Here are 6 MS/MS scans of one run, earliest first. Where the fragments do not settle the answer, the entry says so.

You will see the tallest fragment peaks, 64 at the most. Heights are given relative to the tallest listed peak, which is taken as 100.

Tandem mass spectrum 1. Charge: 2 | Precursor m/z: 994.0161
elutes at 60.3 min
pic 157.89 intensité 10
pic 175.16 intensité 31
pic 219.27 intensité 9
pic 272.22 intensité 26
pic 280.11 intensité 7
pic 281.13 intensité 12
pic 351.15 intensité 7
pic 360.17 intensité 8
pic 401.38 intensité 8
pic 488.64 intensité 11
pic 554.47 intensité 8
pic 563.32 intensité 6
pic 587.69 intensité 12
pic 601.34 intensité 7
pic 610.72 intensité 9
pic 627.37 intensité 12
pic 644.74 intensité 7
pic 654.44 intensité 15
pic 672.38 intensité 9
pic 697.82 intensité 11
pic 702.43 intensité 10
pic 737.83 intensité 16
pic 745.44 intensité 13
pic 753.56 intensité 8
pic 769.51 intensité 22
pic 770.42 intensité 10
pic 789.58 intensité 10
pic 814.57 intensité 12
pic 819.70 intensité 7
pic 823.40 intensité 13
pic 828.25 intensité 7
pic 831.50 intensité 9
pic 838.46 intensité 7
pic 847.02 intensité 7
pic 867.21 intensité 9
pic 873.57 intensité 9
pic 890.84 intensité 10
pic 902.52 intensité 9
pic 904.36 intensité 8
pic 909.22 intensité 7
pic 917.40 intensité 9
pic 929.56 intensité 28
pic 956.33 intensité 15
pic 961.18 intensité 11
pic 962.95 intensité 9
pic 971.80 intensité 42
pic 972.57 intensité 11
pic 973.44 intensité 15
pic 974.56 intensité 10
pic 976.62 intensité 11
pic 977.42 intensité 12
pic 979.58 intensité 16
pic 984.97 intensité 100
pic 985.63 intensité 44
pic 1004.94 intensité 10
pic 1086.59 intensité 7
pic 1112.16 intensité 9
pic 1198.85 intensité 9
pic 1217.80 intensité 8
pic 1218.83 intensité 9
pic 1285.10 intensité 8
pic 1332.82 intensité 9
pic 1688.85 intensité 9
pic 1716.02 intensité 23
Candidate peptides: unassigned
Precursor neutral mass: 1986.018 Da

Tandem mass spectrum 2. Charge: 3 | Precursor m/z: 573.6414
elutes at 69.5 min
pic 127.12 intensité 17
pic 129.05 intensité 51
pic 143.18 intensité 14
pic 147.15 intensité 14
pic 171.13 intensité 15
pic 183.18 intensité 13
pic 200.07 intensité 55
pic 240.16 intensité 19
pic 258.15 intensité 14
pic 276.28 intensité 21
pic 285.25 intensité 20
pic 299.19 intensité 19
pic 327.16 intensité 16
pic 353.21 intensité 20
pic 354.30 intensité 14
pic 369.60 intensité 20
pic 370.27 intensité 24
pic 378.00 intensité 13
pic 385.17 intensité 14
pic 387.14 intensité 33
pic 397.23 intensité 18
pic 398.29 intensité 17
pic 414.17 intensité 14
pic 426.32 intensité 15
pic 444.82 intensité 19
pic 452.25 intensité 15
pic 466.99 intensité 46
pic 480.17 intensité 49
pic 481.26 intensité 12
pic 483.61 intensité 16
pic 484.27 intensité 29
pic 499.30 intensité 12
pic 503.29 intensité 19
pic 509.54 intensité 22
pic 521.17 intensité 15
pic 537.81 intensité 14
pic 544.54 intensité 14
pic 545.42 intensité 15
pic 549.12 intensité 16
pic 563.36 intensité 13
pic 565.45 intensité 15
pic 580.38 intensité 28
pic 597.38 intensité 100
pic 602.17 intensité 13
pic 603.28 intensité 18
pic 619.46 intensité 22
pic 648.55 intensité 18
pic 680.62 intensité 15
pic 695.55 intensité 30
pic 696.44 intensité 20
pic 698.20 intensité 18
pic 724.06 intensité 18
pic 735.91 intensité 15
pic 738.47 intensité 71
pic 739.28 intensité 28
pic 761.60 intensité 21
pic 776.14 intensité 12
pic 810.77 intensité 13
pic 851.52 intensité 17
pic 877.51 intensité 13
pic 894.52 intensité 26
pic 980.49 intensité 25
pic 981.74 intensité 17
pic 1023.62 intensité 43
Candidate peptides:
1. AQVANLVEGVSK[Carbamyl]GFEK (highly likely, 90%)
Mods: carbamylation on K12; Bonds covered: 11 of 15; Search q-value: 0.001; Protein: Large ribosomal subunit protein uL6 (rplF, A9W4S5); Residues: 70-85; Species: Methylorubrum extorquens; Precursor neutral mass: 1717.902 Da
Assigned peaks: 129.05 y1-H2O+, 147.15 y1+, 200.07 b2+, 258.15 y2-H2O+, 276.28 y2+, 299.19 b3+, 353.21 b4-NH3+, 370.27 b4+, 480.17 y4+, 481.26 y4+ M+1, 484.27 b5+, 580.38 b6-NH3+, 597.38 b6+, 738.47 y6+, 739.28 y6+ M+1, 877.51 y8-NH3+, 894.52 y8+, 1023.62 y9+

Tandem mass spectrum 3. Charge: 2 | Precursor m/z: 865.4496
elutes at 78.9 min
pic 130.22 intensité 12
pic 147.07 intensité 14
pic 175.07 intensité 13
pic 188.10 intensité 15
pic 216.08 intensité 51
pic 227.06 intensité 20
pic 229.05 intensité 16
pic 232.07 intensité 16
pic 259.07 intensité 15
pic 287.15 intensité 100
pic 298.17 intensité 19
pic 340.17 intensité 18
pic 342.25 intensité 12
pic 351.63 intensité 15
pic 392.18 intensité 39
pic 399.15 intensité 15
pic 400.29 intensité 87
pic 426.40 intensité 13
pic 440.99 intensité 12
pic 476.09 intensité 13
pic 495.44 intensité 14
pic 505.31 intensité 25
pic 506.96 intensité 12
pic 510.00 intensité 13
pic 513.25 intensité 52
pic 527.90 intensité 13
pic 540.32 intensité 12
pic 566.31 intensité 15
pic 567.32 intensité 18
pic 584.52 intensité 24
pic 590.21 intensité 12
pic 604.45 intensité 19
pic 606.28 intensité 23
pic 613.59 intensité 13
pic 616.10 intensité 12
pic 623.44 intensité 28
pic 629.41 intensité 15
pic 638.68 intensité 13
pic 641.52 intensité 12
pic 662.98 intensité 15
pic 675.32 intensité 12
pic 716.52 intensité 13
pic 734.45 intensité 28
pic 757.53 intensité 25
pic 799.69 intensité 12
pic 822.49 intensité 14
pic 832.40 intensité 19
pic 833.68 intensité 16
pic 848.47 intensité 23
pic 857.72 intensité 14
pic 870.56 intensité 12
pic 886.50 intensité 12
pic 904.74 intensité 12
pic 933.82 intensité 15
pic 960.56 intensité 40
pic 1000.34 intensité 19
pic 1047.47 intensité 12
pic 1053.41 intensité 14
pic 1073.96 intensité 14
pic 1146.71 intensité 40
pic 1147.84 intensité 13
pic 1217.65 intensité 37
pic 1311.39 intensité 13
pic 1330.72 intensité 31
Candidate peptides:
1. [Carbamidomethyl]-SAALLAGEGAEVVLC[Carbamidomethyl]GR (more likely than not, 70%)
Precursor neutral mass: 1728.885 Da
Assigned peaks: 175.07 y1+, 188.10 a2+, 216.08 b2+, 232.07 y2+, 287.15 b3+, 392.18 y3+, 400.29 b4+, 505.31 y4+, 513.25 b5+, 566.31 b6-H2O+, 584.52 b6+, 604.45 y5+, 623.44 b7-H2O+, 641.52 b7+, 832.40 y7+, 870.56 a10+, 886.50 y8-NH3+, 960.56 y9+, 1146.71 y11+, 1147.84 y11+ M+1, 1217.65 y12+, 1330.72 y13+

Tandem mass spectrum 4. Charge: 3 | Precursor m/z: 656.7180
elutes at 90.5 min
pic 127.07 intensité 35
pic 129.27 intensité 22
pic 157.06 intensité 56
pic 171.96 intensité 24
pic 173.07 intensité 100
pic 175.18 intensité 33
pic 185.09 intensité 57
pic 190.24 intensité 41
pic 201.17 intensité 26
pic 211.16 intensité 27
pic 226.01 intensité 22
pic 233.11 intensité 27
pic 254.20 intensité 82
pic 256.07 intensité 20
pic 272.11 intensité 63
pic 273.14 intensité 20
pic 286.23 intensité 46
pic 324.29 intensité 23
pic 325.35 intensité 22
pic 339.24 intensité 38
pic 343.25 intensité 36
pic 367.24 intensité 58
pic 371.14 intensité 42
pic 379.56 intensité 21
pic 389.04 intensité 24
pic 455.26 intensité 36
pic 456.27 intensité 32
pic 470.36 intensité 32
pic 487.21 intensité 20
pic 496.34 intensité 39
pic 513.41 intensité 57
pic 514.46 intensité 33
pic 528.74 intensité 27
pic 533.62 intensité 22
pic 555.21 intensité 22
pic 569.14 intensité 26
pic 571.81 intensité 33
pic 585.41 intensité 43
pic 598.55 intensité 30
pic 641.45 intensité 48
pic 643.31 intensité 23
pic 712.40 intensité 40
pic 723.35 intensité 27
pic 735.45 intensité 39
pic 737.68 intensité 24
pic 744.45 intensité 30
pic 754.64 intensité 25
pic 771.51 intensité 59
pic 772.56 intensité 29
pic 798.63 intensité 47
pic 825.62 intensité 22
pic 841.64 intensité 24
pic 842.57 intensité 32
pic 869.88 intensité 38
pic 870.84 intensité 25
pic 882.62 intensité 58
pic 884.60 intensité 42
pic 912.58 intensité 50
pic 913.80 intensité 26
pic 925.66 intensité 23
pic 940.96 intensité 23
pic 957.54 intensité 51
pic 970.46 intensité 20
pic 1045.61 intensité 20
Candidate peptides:
1. LASIALDGTDVASIK[Carbamyl]PLLK (more likely than not, 75%)
2. LASIALDGTDVASIKPLLK[Carbamyl] (less likely, 10%)
Protein: Large ribosomal subunit protein uL10 (rplJ, A9W8N6); Residues: 57-75; Species: Methylorubrum extorquens; Precursor neutral mass: 1967.132 Da
Assigned peaks for the first candidate: 157.06 a2+, 185.09 b2+, 272.11 b3+, 367.24 b4-H2O+, 470.36 y4+, 528.74 b11++ or y15+++, 641.45 y5+, 643.31 y12++, 723.35 b8-H2O+, 754.64 y6+, 798.63 b16++, 841.64 y7+, 912.58 y8+, 957.54 b10+

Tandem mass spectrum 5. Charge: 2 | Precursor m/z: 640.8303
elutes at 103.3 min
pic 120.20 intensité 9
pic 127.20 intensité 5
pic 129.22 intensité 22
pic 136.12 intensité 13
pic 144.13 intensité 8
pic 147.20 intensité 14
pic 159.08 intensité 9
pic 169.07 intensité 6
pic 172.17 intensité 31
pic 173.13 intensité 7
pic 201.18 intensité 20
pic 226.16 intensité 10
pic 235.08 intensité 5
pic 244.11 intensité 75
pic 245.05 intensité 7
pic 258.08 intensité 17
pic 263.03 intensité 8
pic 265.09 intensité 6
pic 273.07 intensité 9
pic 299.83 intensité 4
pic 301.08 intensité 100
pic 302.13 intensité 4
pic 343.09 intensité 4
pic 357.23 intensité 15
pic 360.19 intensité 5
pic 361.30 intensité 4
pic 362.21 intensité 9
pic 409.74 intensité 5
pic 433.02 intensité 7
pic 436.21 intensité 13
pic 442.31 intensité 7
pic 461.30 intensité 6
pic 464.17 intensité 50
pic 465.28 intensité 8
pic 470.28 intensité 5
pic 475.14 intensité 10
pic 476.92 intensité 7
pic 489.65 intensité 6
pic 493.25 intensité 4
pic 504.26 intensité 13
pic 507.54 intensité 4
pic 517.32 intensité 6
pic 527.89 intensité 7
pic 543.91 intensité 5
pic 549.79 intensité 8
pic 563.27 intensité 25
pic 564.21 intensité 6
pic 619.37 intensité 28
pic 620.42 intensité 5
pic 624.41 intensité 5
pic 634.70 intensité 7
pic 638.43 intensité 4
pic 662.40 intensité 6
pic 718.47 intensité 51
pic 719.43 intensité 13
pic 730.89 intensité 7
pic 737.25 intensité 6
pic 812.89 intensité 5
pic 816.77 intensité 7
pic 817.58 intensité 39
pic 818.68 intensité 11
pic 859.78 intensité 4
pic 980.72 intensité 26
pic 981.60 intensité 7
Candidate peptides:
1. [Carbamyl]-GAEYVVDFLPK (highly likely, 90%)
Mods: carbamylation on the N-terminus; Bonds covered: 9 of 10; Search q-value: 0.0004; Protein: Nitrogen regulatory protein P-II (Mchl_2651, B7KNQ2); Residues: 48-58; Species: Methylorubrum extorquens; Precursor neutral mass: 1279.646 Da
Assigned peaks: 120.20 F immonium, 129.22 y1-H2O+, 136.12 Y immonium, 144.13 a2+, 147.20 y1+, 172.17 b2+, 226.16 y2-H2O+, 244.11 y2+, 273.07 a3+, 301.08 b3+, 357.23 y3+, 436.21 a4+, 464.17 b4+, 465.28 b4+ M+1, 504.26 y4+, 563.27 b5+, 564.21 b5+ M+1, 619.37 y5+, 620.42 y5+ M+1, 662.40 b6+, 718.47 y6+, 719.43 y6+ M+1, 817.58 y7+, 818.68 y7+ M+1, 980.72 y8+, 981.60 y8+ M+1

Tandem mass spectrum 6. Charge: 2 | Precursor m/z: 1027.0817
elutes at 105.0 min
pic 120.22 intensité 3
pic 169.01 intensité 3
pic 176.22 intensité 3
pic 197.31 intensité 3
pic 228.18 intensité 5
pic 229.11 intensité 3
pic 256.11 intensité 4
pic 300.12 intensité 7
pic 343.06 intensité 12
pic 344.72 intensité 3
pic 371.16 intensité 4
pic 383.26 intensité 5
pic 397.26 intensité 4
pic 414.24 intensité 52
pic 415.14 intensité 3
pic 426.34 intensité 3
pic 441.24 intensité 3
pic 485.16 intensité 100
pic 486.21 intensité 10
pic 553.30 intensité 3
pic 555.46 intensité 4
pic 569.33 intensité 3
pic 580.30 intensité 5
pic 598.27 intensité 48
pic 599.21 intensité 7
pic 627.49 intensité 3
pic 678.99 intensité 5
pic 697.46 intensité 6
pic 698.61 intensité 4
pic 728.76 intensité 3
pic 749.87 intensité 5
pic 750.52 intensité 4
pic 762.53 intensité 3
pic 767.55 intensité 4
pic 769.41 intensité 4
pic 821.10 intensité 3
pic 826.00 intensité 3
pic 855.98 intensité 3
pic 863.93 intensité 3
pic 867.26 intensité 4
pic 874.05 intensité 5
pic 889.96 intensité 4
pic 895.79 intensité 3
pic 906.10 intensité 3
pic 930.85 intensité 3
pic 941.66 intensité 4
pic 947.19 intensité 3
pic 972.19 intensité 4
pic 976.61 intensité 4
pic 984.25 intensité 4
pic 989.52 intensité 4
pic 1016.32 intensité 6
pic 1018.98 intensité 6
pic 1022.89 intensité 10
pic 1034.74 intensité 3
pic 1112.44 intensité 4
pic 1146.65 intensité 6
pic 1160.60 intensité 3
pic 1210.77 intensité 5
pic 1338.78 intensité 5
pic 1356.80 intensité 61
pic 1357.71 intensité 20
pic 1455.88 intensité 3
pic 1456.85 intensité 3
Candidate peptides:
1. [Carbamyl]-ALDAALVPIGLTLADKDSVK (about even, 40%)
Precursor neutral mass: 2052.149 Da
Assigned peaks: 343.06 b3+, 414.24 b4+, 415.14 b4+ M+1, 485.16 b5+, 486.21 b5+ M+1, 580.30 b6-H2O+, 598.27 b6+, 599.21 b6+ M+1, 678.99 y13++, 697.46 b7+, 762.53 y7+, 855.98 y17++, 976.61 y9+, 1146.65 y11+, 1160.60 b12-H2O+, 1338.78 y13-H2O+, 1356.80 y13+, 1357.71 y13+ M+1, 1455.88 y14+, 1456.85 y14+ M+1

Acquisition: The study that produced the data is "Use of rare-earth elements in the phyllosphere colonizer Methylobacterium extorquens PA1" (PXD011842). Biological source: Methylorubrum extorquens PA1. Experimental condition: strain: PA1; material: bacterial cells. The digestion used trypsin. Measured on Orbitrap Fusion (HCD). Low-resolution MS/MS; allow 0.5 m/z on fragment masses.